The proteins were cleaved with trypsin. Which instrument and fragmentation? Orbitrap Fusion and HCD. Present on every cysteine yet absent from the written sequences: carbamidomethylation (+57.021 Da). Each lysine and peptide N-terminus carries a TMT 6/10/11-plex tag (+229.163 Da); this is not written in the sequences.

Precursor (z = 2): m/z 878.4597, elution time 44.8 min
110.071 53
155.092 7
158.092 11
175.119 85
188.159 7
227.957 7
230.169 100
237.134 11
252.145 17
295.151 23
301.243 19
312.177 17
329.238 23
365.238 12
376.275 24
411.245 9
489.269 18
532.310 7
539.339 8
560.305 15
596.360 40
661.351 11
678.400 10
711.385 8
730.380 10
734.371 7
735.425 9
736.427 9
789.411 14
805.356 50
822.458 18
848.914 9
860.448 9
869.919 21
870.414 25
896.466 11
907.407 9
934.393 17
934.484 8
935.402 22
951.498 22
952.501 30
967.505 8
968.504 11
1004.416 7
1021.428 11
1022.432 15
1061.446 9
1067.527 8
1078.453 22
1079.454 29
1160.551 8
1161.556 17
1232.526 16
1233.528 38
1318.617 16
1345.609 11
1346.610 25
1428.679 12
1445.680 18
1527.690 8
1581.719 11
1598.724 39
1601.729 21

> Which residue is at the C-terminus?
Lysine, written K.

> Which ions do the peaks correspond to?
376.28 -> y1 +K | 539.34 -> y2 +Y | 596.36 -> y3 +G | 711.39 -> y4 +D | 896.47 -> y6 +GQ | 967.51 -> y7 +A | 329.24 -> b1 +V | 489.27 -> b2 +C | 560.31 -> b3 +A | 661.35 -> b4 +T | 789.41 -> b5 +Q | 860.45 -> b6 +A | 1160.55 -> b9 +GQD | 301.24 -> a1 | 532.31 -> a3 | 230.17 -> cleaved tag

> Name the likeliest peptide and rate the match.
VCATQAGQDGYK 99%